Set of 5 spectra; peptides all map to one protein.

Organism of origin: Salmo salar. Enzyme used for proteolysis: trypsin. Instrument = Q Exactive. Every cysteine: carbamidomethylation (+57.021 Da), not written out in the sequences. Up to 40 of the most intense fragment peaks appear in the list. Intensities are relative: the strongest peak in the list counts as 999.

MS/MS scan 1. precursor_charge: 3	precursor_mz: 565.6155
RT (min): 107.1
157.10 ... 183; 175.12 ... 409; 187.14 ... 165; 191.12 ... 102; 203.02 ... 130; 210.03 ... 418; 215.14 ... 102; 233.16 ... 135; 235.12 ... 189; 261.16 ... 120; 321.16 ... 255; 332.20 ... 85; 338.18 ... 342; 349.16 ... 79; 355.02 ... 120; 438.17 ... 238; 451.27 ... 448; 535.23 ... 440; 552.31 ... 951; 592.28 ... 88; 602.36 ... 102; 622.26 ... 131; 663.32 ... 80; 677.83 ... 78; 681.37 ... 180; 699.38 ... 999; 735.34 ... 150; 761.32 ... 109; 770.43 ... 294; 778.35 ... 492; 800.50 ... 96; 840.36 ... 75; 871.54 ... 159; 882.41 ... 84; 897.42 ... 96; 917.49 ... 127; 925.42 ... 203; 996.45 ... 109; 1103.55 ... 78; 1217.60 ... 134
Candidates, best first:
- [+43.0058]-LSPHNADFAFTLYR (confidence 0.85)
Peak labels: {"175.12": "y1", "338.18": "y2", "451.27": "y3", "552.31": "y4", "699.38": "y5", "770.43": "y6", "917.49": "y7", "1103.55": "y9", "1217.60": "y10", "677.83": "y11 2+", "157.10": "b1", "592.28": "b5", "663.32": "b6", "778.35": "b7", "925.42": "b8", "996.45": "b9", "321.16": "y2-NH3", "681.37": "y5-H2O", "761.32": "b7-NH3", "897.42": "a8", "187.14": "internal-TL-CO", "215.14": "internal-TL", "235.12": "internal-PH", "349.16": "internal-PHN", "438.17": "internal-HNAD", "535.23": "internal-PHNAD"}

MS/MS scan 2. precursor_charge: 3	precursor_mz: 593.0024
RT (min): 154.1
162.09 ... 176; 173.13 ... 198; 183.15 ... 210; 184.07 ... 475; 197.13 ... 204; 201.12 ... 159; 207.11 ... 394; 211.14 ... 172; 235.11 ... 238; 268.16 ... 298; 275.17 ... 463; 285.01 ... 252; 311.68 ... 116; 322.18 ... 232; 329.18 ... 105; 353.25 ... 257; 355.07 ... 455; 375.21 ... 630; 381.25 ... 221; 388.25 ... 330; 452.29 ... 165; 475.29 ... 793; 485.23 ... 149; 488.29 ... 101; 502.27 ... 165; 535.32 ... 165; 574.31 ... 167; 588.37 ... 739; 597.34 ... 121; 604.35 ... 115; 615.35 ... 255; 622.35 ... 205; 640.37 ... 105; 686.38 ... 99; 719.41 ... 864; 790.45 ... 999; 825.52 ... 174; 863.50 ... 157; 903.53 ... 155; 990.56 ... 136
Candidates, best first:
- FSPLGIATSLAMLSLGAK (confidence 0.99)
Peak labels: {"275.17": "y3", "388.25": "y4", "475.29": "y5", "588.37": "y6", "719.41": "y7", "790.45": "y8", "903.53": "y9", "990.56": "y10", "235.11": "b2", "502.27": "b5", "615.35": "b6", "686.38": "b7", "201.12": "y2-NH3", "597.34": "b6-H2O", "207.11": "a2", "183.15": "internal-PL-CO", "211.14": "internal-PL", "268.16": "internal-PLG", "329.18": "internal-SLGA", "381.25": "internal-PLGI", "452.29": "internal-PLGIA"}

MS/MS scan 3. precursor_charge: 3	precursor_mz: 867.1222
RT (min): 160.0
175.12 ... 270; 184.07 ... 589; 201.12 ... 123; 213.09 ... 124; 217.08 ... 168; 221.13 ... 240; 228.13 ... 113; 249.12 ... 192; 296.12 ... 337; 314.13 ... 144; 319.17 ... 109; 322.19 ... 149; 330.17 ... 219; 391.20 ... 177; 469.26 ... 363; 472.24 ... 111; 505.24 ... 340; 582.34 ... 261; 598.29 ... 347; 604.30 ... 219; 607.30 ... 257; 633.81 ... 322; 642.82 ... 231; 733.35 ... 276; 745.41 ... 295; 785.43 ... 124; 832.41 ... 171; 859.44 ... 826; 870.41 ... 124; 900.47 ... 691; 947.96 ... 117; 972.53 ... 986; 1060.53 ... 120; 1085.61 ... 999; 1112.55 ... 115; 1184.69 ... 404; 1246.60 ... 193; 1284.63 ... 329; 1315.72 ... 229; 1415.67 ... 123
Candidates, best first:
- TDIVKDLDPDTAMVLINYIFFR (confidence 0.99)
Peak labels: {"175.12": "y1", "322.19": "y2", "469.26": "y3", "582.34": "y4", "745.41": "y5", "859.44": "y6", "972.53": "y7", "1085.61": "y8", "1184.69": "y9", "1315.72": "y10", "217.08": "b2", "330.17": "b3", "900.47": "b8", "1112.55": "b10", "607.30": "b11 2+", "1284.63": "b12", "642.82": "b12 2+", "1415.67": "b13", "598.29": "b11-H2O 2+", "633.81": "b12-H2O 2+", "213.09": "internal-DP", "228.13": "internal-IN", "296.12": "internal-PDT-H2O", "314.13": "internal-PDT", "391.20": "internal-INY", "472.24": "internal-KDLD"}

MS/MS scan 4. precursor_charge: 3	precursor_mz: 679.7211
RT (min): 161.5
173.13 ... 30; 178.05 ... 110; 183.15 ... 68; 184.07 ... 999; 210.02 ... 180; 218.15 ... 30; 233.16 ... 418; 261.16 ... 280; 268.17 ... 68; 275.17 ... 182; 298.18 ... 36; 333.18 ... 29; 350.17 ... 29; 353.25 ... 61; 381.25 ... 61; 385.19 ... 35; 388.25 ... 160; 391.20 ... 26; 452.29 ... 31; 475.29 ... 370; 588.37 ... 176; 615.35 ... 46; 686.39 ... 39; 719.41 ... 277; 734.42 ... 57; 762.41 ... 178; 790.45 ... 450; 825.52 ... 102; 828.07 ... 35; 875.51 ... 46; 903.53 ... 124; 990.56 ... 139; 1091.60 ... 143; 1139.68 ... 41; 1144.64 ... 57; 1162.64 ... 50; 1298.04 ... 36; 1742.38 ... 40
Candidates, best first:
- IFFSPLGIATSLAMLSLGAK (confidence 0.99)
Peak labels: {"218.15": "y2", "275.17": "y3", "388.25": "y4", "475.29": "y5", "588.37": "y6", "719.41": "y7", "790.45": "y8", "903.53": "y9", "990.56": "y10", "1091.60": "y11", "1162.64": "y12", "261.16": "b2", "762.41": "b7", "875.51": "b8", "1144.64": "y12-H2O", "233.16": "a2", "734.42": "a7", "268.17": "internal-PLG", "298.18": "internal-SPL", "381.25": "internal-PLGI", "452.29": "internal-PLGIA"}

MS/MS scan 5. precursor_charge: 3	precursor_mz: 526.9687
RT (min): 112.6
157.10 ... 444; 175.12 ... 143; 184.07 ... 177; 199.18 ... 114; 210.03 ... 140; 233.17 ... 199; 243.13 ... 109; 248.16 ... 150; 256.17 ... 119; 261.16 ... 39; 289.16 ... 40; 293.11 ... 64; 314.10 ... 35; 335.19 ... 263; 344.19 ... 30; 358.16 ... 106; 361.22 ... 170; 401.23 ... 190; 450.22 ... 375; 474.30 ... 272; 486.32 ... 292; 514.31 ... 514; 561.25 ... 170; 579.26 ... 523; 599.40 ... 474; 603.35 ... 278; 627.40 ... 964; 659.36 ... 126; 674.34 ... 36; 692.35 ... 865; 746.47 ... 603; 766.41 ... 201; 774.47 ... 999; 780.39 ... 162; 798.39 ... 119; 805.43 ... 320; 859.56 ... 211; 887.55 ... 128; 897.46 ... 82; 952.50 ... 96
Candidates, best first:
- RPFLLFILEDSTK (confidence 0.99)
Peak labels: {"248.16": "y2", "335.19": "y3", "450.22": "y4", "579.26": "y5", "692.35": "y6", "805.43": "y7", "952.50": "y8", "401.23": "b3", "514.31": "b4", "627.40": "b5", "774.47": "b6", "887.55": "b7", "561.25": "y5-H2O", "674.34": "y6-H2O", "486.32": "a4", "599.40": "a5", "746.47": "a6", "859.56": "a7", "233.17": "internal-FL-CO", "243.13": "internal-LE", "261.16": "internal-FL", "358.16": "internal-LED"}

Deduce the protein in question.
Alpha-1-antitrypsin homolog (LOC106608112, A0A1S3SAE4).

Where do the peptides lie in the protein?
LSPHNADFAFTLYR (59-72), IFFSPLGIATSLAMLSLGAK (84-103), FSPLGIATSLAMLSLGAK (86-103), TDIVKDLDPDTAMVLINYIFFR (202-223), RPFLLFILEDSTK (400-412).

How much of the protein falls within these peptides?
69 of 426 residues covered (16%).